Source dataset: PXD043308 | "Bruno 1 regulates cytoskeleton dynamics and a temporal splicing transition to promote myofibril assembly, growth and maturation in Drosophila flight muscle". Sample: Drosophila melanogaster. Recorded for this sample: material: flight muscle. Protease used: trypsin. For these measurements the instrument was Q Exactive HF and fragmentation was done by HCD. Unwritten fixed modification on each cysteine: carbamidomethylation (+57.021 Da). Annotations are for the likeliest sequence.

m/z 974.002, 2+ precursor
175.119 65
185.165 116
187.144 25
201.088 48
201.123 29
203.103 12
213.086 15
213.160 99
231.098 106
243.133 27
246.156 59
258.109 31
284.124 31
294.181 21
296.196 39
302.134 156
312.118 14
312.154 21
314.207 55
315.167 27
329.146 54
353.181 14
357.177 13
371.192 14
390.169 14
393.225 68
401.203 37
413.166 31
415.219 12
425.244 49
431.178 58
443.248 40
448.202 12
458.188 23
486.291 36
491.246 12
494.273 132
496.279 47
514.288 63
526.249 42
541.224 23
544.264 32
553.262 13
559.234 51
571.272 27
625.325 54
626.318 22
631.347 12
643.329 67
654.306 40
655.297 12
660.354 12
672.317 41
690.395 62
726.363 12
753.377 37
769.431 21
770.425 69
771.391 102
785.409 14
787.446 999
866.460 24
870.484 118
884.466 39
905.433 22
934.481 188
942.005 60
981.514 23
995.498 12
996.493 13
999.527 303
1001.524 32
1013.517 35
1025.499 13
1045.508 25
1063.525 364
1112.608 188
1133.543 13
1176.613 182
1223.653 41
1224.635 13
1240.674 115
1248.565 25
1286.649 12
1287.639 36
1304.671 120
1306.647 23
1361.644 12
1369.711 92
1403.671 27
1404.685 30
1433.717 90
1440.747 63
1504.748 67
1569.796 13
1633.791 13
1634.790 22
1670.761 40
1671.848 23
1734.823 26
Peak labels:
175.119: y1 +R
246.156: y2 +A
393.225: y3 +F
494.273: y4 +T
690.395: y6 +PV
787.446: y7 +P
934.481: y8 +M(ox)
1063.525: y9 +E
1176.613: y10 +I
1304.671: y11 +Q
1433.717: y12 +E
1504.748: y13 +A
1633.791: y14 +E
1734.823: y15 +T
213.160: b2 +LV
314.207: b3 +T
443.248: b4 +E
514.288: b5 +A
643.329: b6 +E
771.391: b7 +Q
884.466: b8 +I
1013.517: b9 +E
769.431: y7-H2O
770.425: y7-NH3
870.484: y8-CH4SO
999.527: y9-CH4SO
1045.508: y9-H2O
1112.608: y10-CH4SO
1240.674: y11-CH4SO
1286.649: y11-H2O
1287.639: y11-NH3
1369.711: y12-CH4SO
1440.747: y13-CH4SO
1569.796: y14-CH4SO
296.196: b3-H2O
425.244: b4-H2O
496.279: b5-H2O
625.325: b6-H2O
753.377: b7-H2O
866.460: b8-H2O
995.498: b9-H2O
996.493: b9-NH3
185.165: a2
486.291: a5
942.005: precursor-CH4SO++
201.088: internal-EA
201.123: internal-VT
203.103: internal-TE-CO
213.086: internal-TE-H2O
231.098: internal-TE
243.133: internal-IE
258.109: internal-EQ
284.124: internal-TEA-H2O
294.181: internal-PPV
302.134: internal-TEA
329.146: internal-AEQ
353.181: internal-EQI-H2O
371.192: internal-EQI
390.169: internal-IEM(ox)
401.203: internal-VTEA
431.178: internal-TEAE
458.188: internal-EAEQ
1634.790: y14 M+1
Peptide call: LVTEAEQIEM(ox)PPVTFAR, 99%
Modified residues: oxidation on M10; Elemental formula: C86H139N21O28S; Intensity explained: 86%; Backbone bonds with an ion: 14 of 16; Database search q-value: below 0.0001; From protein: GEO09602p1 (BcDNA:RH34302, Q9VDL5); Residues: 37-53; Species: Drosophila melanogaster; Residues the ladder does not order: L1-V2, P12-V13
Probably mixed in: TLQNELDDLANTQGTADK, 2+, precursor 973.97. Ions: y5 491.246, y9 905.433, y11 1133.543, y12 1248.565